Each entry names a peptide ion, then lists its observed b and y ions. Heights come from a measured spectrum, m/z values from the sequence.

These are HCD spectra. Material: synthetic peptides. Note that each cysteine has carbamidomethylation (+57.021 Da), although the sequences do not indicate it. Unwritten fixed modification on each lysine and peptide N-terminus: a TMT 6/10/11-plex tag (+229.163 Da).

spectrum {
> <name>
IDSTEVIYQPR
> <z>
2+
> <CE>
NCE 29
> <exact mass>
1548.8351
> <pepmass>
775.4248
Peak m/z	I(rel)	label
175.119	9	y1
272.172	30	y2
343.254	46	b1
400.230	9	y3
458.281	100	b2
545.313	11	b3
563.294	13	y4
646.361	8	b4
676.378	14	y5
874.472	43	b6
904.489	8	y7
987.556	34	b7
1005.536	9	y8
1092.568	54	y9
1150.619	16	b8
1207.595	35	y10
1278.678	19	b9
}

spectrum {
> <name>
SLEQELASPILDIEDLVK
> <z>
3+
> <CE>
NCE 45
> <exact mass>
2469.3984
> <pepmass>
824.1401
Peak m/z	I(rel)	label
317.202	15	b1
376.276	77	y1
430.286	25	b2
475.344	39	y2
559.329	52	b3
588.428	19	y3
687.387	48	b4
703.455	12	y4
816.430	100	b5
832.498	8	y5
929.514	34	b6
945.582	4	y6
1000.551	20	b7
1060.609	6	y7
1087.583	12	b8
}

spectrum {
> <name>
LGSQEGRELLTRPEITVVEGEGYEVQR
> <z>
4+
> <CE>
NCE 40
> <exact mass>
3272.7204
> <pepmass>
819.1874
Peak m/z	I(rel)	label
175.119	90	y1
303.178	14	y2
343.254	60	b1
400.276	17	b2
402.246	40	y3
479.269	25	b7^2
487.308	19	b3
523.969	12	b12^3
531.289	17	y4
543.791	11	b8^2
599.334	32	b14^3
600.333	17	b9^2
615.366	32	b4
656.875	24	b10^2
670.711	17	b16^3
703.734	23	b17^3
707.399	20	b11^2
736.756	16	b18^3
744.409	47	b5
751.373	81	y6
779.771	31	b19^3
785.449	8	b12^2
798.778	19	b20^3
801.430	28	b6
841.792	35	b21^3
844.114	37	y22^3
860.799	46	b22^3
880.416	15	y7
898.497	5	b14^2
937.437	100	y8
957.531	4	b7
958.168	17	b24^3
958.825	22	y25^3
977.832	19	y26^3
981.500	10	y17^2
1033.877	9	b26^3
1038.042	19	y18^2
1055.097	9	b17^2
1066.480	84	y9
1094.584	18	y19^2
1104.631	9	b18^2
1159.105	17	y20^2
1165.548	63	y10
1264.617	25	y11
1290.695	17	b22^2
1365.664	19	y12
1478.749	8	y13
1704.844	12	y15
}